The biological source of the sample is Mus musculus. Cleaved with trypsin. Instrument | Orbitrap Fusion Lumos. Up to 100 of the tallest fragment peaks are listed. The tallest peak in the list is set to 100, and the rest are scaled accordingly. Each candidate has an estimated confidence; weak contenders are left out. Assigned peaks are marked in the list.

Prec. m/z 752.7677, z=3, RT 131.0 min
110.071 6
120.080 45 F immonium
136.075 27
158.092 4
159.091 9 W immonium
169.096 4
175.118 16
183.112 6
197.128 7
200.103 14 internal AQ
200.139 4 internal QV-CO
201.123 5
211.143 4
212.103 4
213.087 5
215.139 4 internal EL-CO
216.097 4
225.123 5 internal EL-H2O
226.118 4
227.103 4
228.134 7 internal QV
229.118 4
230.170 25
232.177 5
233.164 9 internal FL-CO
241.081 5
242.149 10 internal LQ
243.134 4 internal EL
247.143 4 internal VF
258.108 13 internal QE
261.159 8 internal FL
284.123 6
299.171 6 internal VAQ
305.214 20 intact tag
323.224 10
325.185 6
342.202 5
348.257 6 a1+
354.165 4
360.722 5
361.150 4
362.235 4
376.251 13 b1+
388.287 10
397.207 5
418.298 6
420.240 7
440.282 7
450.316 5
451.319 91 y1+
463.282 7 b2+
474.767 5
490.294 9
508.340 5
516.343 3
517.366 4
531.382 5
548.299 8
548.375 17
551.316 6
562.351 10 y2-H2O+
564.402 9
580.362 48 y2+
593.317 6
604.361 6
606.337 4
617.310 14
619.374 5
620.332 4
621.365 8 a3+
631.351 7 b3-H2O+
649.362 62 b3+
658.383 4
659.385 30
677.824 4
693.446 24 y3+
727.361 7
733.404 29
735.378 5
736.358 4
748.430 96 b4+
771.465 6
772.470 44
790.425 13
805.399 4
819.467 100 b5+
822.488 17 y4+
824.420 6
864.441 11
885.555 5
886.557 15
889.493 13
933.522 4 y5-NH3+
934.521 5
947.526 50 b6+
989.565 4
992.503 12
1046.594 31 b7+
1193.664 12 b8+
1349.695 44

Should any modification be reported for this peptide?
Yes, the peptide bears a TMTpro tag on the N-terminus and a TMTpro tag on K14.

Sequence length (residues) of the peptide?
Residue count: 14.

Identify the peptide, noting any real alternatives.
[TMTpro]-ASWVAQVFLQELEK[TMTpro], probability 0.99

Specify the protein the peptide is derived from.
Tetratricopeptide repeat protein 7A (Ttc7a, Q8BGB2), residues 204 to 217 (not unique: other genes encoding it, 1).

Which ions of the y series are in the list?
y1, y2, y3 and y4.